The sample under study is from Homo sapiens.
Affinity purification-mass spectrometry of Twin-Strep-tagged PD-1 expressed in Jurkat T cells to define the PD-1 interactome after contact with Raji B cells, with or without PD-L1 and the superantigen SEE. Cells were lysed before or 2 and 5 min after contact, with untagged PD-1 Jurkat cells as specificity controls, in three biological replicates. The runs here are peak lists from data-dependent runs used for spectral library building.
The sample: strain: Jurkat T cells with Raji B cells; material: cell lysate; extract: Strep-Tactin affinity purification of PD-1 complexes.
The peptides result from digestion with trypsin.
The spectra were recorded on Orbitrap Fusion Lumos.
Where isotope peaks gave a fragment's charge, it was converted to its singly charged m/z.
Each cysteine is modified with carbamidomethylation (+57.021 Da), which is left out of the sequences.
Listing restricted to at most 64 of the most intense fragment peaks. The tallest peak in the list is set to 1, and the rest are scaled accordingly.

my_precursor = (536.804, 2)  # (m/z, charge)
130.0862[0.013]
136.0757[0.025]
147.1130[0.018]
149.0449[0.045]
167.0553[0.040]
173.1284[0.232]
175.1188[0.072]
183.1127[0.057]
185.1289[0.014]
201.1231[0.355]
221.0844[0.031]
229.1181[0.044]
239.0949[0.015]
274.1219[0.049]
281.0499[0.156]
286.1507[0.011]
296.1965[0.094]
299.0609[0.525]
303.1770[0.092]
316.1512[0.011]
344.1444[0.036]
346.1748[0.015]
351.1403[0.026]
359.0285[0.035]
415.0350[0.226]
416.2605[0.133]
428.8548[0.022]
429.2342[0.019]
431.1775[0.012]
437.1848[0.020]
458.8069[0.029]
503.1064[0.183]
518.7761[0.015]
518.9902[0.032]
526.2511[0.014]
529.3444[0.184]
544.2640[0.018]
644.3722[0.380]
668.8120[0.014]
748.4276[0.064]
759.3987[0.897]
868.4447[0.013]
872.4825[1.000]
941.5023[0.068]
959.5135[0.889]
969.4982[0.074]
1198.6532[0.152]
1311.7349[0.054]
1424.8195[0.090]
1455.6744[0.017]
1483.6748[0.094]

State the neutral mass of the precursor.
With 1.00728 as the proton mass, (m/z − 1.00728) × 2 = 1071.593 Da.

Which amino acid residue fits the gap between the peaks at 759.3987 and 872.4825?
The distance between the peaks is 113.0838, which fits the residue mass of leucine or isoleucine (L/I), 113.0841.

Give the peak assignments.
175.12	y1 +R
303.18	y2 +Q
416.26	y3 +L
529.34	y4 +L
644.37	y5 +D
759.40	y6 +D
872.48	y7 +L
959.51	y8 +S
201.12	b2 +LS
429.23	b4 +LD
544.26	b5 +D
286.15	y2-NH3
941.50	y8-H2O
183.11	b2-H2O
296.20	b3-H2O
526.25	b5-H2O
173.13	a2
229.12	internal LD
316.15	internal SLD
344.14	internal LDD
431.18	internal SLDD

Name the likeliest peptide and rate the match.
- LSLDDLLQR, probability 0.99